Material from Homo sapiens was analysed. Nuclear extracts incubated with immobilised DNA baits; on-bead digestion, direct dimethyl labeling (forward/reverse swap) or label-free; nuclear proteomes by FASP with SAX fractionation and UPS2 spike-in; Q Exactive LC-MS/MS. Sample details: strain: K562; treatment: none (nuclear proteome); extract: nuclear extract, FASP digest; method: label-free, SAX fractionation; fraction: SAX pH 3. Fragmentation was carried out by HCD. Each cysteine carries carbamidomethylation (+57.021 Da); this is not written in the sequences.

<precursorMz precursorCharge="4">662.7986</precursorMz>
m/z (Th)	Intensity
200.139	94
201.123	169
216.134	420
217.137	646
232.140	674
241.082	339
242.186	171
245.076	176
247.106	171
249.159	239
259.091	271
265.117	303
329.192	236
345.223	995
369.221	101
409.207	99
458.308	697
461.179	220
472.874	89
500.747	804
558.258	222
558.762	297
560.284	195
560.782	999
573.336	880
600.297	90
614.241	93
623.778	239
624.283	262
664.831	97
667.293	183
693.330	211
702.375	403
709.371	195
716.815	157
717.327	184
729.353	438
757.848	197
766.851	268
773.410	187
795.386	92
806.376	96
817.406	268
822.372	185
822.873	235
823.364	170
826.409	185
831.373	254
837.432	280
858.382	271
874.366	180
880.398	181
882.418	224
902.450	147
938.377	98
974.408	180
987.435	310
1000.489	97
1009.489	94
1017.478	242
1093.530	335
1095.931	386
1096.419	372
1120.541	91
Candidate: LKNEDEEEEEEEKDEAEDLLGR (secure)
Modified residues: none
Error: +1.2 ppm
Cleavages seen: 13 of 21
Source protein: FACT complex subunit SPT16 (SUPT16H, Q9Y5B9)
Protein positions: 432-453
Marked peaks:
232.140 y2
241.082 internal-EE-18
242.186 b2
245.076 internal-ED
259.091 internal-EE
345.223 y3
458.308 y4
573.336 y5
600.297 b5
693.330 y12-18^2
702.375 y6
757.848 y13-18^2
766.851 y13^2
773.410 y7
822.372 y14-18^2
822.873 y14-17^2
831.373 y14^2
858.382 b7
902.450 y8
938.377 b15^2
987.435 b8
1017.478 y9
1095.931 b18^2